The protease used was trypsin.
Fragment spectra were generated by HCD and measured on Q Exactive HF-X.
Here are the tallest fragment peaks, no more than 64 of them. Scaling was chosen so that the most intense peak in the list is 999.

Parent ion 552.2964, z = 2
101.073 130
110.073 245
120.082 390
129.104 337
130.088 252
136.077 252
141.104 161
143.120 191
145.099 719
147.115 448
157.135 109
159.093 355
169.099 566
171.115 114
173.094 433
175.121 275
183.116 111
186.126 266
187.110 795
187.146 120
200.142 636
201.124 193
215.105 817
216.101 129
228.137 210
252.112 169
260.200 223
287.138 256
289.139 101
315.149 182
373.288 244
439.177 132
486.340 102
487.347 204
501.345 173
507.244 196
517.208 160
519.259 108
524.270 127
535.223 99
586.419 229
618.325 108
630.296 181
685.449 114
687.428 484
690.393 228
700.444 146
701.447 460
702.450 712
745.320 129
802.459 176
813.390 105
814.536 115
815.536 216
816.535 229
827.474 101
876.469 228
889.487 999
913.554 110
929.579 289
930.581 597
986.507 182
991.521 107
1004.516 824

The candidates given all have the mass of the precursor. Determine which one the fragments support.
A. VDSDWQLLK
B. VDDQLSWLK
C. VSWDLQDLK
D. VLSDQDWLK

Answer: A
Ion types: b and y; matched: 9 for A, 5 for B, 4 for C and 3 for D.

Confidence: 99%
Annotation: 101.073 immonium Q, 129.104 y1-H2O+, 130.088 y1-NH3+, 147.115 y1+, 159.093 immonium W, 187.110 a2+, 215.105 b2+, 260.200 y2+, 373.288 y3+, 501.345 y4+, 517.208 SDWQ internal, 687.428 y5+, 802.459 y6+, 889.487 y7+, 986.507 y8-H2O+, 1004.516 y8+